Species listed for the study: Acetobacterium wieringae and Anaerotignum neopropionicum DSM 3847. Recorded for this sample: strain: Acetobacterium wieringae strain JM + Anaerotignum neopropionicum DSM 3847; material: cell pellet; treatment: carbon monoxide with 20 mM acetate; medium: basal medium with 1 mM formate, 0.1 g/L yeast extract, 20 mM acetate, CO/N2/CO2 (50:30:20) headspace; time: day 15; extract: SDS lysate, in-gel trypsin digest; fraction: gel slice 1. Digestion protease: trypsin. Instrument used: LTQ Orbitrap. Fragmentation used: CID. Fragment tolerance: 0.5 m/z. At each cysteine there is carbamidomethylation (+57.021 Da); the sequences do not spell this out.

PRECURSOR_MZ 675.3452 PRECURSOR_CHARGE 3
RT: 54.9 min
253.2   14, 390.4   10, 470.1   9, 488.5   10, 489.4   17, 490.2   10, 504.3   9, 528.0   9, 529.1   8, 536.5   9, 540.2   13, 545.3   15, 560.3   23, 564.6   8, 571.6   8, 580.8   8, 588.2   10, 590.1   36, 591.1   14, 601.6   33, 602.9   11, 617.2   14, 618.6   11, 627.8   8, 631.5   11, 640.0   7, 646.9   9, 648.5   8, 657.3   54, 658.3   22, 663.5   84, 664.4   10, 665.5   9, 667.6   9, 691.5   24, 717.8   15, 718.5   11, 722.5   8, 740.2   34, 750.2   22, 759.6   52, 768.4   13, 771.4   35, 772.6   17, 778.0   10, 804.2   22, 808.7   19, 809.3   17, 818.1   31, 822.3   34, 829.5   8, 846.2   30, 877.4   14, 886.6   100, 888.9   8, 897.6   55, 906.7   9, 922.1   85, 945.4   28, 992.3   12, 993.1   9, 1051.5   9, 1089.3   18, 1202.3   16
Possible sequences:
#1 VLNDSFGLVSGLMTTVHAY (99%)
Mods: none | Calculated monoisotopic mass: 2023.0085 Da | Precursor mass error: +2.6 ppm | Backbone bonds with an ion: 12 of 18 | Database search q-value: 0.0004 | Protein match: Glyceraldehyde-3-phosphate dehydrogenase (gap, A0A5D0WNV3) | Protein positions: 163-181 | Precursor neutral mass: 2023.014 Da | Termini: one end was not made by the enzyme | Residues the ladder does not order: V1-L2, N3-L8
Fragment assignments: 253.2: y2; 540.2: y10++; 545.3: b11++; 580.8: y11-H2O++; 590.1: y5; 591.1: y5 13C; 601.6: b12++; 667.6: b13++; 717.8: b14++; 759.6: b15-H2O++; 768.4: b15++; 804.2: y7-H2O; 818.1: b16++; 822.3: y7; 829.5: b8-NH3; 846.2: b8; 877.4: b17-H2O++; 886.6: b17++; 906.7: y17++; 922.1: b18++; 945.4: b9; 992.3: y9; 1089.3: b11; 1202.3: b12